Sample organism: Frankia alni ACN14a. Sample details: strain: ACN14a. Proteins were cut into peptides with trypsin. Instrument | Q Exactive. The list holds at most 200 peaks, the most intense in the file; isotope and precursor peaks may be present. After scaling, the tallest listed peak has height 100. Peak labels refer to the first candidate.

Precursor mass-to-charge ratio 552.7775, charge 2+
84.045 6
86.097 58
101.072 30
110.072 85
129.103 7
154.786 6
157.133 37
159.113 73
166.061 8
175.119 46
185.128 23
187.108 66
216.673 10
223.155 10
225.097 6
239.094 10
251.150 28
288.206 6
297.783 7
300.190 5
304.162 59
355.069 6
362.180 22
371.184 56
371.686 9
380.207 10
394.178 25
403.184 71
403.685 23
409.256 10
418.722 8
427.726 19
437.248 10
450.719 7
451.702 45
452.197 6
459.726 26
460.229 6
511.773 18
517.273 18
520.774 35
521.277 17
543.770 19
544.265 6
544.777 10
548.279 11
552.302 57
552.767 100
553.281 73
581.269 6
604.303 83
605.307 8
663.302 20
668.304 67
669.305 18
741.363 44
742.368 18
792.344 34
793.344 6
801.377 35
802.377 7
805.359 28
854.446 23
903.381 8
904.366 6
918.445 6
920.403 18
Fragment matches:
110.072,H immonium
604.303,y6-CH4SO
159.113,a2
403.184,y7^2
668.304,y6
187.108,b2
86.097,L/I immonium
371.184,y7-CH4SO^2
175.119,y1
741.363,y7-CH4SO
520.774,precursor-CH4SO^2
805.359,y7
251.150,LH internal
459.726,y8^2
394.178,y7-H2O^2
854.446,y8-CH4SO
403.685,y7^2 isotope
427.726,y8-CH4SO^2
543.770,precursor-H2O^2
669.305,y6 isotope
742.368,y7-CH4SO isotope
517.273,y5-CH4SO
521.277,precursor-CH4SO^2 isotope
409.256,a4
437.248,b4
223.155,LH-CO internal
371.686,y7-CH4SO^2 isotope
605.307,y6-CH4SO isotope
450.719,y8-H2O^2
460.229,y8^2 isotope
918.445,y8
581.269,y5
225.097,HS internal
300.190,b3
Peptide: SVLHSAM[+15.9949]TSR - 0.99
PTMs: oxidation on M7
Elemental formula: C44H77N15O16S
Calculated mass: 1103.5393 Da
Precursor error: +1.0 ppm
Source protein: EF-hand domain-containing protein (FRAAL2455, Q0RMZ2)
Residues: 542-551
Taxon: Frankia alni
Order not shown by the fragments: S1-V2, A6-S9